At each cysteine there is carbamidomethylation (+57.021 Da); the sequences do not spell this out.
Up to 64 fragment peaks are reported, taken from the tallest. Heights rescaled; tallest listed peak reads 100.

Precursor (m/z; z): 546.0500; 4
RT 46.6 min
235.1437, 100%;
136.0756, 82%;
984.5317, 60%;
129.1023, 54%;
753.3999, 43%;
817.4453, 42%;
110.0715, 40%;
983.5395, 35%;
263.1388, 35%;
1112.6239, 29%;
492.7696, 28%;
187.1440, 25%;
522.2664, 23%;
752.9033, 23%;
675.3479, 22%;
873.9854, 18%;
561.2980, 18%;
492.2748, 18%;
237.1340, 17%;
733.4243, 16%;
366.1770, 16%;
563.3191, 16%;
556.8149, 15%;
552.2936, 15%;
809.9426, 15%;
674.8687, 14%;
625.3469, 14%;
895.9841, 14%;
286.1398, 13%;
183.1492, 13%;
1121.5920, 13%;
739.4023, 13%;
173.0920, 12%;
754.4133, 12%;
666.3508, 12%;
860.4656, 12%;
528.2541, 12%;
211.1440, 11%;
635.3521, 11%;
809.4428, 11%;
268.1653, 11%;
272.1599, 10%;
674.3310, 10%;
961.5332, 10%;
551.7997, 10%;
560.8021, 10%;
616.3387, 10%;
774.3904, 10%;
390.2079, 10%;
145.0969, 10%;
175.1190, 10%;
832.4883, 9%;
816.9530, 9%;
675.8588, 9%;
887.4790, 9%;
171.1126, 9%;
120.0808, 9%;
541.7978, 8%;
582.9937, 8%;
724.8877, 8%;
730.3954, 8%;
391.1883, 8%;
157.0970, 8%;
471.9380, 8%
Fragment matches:
- H immonium, 110.0715
- F immonium, 120.0808
- int GV-CO, 129.1023
- Y immonium, 136.0756
- int AT-CO, 145.0969
- int GV, 157.0970
- int VA, 171.1126
- int AT, 173.0920
- y1, 175.1190
- int PL-CO, 183.1492
- int PL, 211.1440
- int YV-CO, 235.1437
- int VH, 237.1340
- int YV, 263.1388
- int VAT, 272.1599
- int GVE, 286.1398
- int EVH, 366.1770
- y3, 391.1883
- y8^2, 492.7696
- y4, 528.2541
- precursor-NH3^4, 541.7978
- y9-H2O^2, 552.2936
- y9^2, 561.2980
- b5, 563.3191
- y11-H2O^2, 666.3508
- y11^2, 675.3479
- y12^2, 724.8877
- b7, 733.4243
- y13^2, 753.3999
- y6, 774.3904
- y14^2, 809.9426
- b8, 832.4883
- y15^2, 860.4656
- y7, 887.4790
- b9, 961.5332
- y8, 984.5317
- y9, 1121.5920
Candidate: KYVATLGVEVHPLVFHTN(+0.98)R - 0.99
Error: -1.5 ppm
Share of listed intensity explained: 65%
Species: Homo sapiens
Residues the ladder does not order: K1-A4, V14-F15, T17-N18

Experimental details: The sample is from Homo sapiens. The digest was prepared with trypsin. Tandem mass spectra were obtained by HCD.